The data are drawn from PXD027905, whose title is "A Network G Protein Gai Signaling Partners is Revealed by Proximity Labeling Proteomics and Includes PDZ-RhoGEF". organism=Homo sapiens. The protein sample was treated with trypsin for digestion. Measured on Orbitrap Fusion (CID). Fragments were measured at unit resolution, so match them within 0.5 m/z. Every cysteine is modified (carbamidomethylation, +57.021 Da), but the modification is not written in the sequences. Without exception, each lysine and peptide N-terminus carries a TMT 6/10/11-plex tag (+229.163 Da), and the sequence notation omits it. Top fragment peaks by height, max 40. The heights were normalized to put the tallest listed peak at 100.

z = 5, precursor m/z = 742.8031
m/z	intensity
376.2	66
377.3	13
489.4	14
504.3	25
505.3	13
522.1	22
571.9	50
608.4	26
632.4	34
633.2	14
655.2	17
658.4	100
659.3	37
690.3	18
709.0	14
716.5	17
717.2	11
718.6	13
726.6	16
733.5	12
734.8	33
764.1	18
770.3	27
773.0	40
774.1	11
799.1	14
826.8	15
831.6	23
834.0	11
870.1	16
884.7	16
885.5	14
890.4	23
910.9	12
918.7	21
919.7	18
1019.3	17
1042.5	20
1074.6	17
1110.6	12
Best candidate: EEAVPEASPVTQAGASVITVETVIQENVGAQK
How sure: 0.90
Mass error: -1.0 ppm | Bonds covered: 7 of 31 | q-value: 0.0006 | Protein: Band 4.1-like protein 2 (EPB41L2, O43491) | Protein positions: 791-822 | Neutral mass: 3708.979 Da | Order not fixed by the main ion series: E1-V4, P5-S8, P9-V20, E21-V23, I24-V28, G29-A30
Ions assigned:
376.2	66	y1
377.3	13	y1 isotope
489.4	14	unassigned
504.3	25	y2
505.3	13	unassigned
522.1	22	unassigned
571.9	50	unassigned
608.4	26	y9++
632.4	34	y4
633.2	14	y4 isotope
655.2	17	unassigned
658.4	100	b4
659.3	37	b4 isotope
690.3	18	unassigned
709.0	14	unassigned
716.5	17	unassigned
717.2	11	unassigned
718.6	13	unassigned
726.6	16	unassigned
733.5	12	unassigned
734.8	33	unassigned
764.1	18	unassigned
770.3	27	unassigned
773.0	40	y12++
774.1	11	unassigned
799.1	14	unassigned
826.8	15	unassigned
831.6	23	unassigned
834.0	11	unassigned
870.1	16	unassigned
884.7	16	unassigned
885.5	14	unassigned
890.4	23	unassigned
910.9	12	unassigned
918.7	21	unassigned
919.7	18	unassigned
1019.3	17	unassigned
1042.5	20	b8
1074.6	17	b20-H2O++
1110.6	12	unassigned